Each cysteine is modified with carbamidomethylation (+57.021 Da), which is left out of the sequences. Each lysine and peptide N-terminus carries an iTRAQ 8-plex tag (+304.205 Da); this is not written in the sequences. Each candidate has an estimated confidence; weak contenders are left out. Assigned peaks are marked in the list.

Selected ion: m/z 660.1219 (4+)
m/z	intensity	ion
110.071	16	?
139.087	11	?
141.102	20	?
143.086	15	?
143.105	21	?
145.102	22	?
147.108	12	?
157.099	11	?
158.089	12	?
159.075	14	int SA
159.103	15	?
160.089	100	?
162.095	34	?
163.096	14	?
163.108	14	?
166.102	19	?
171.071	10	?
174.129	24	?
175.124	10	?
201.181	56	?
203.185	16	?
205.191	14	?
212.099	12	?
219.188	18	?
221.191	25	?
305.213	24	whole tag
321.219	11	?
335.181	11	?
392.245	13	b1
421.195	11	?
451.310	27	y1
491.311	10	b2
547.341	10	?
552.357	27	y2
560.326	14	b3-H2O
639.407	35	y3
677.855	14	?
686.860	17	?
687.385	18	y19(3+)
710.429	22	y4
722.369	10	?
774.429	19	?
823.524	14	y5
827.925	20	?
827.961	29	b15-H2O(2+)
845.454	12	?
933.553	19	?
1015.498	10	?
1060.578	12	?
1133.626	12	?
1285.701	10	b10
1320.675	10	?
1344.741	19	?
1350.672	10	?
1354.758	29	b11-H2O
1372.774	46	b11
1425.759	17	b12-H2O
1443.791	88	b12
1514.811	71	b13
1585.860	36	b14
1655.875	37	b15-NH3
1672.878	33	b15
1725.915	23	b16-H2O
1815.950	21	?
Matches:
#1 SVSTRPQPAGSAAASAALASTK, 99%
Mods: only the fixed ones; Elemental formula: C98[13C]14H193N33[15N]2O37; Calculated mass: 2636.4707 Da; Precursor mass error: -4.6 ppm; Matched intensity: 45%; Bond coverage: 14 of 21; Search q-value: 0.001; Protein: Synergin gamma (Synrg, Q5SV85); Position in protein: 636-657; Taxon: Mus musculus; Residues whose order the peaks leave open: T4-G10

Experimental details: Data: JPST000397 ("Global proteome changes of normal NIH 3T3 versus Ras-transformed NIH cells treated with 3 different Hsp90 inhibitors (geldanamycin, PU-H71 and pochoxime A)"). organism=Mus musculus. Sample details: material: cultured fibroblast cells; time: 24 h treatment; medium: DMEM with 10% fetal bovine serum; mixed in run: normal NIH-3T3 and Ras-transformed NIH-3T3 cells treated with vehicle (DMSO), geldanamycin, PU-H71 or pochoxime A. The peptides result from digestion with trypsin. The mass spectrometer used for acquisition was TripleTOF 5600.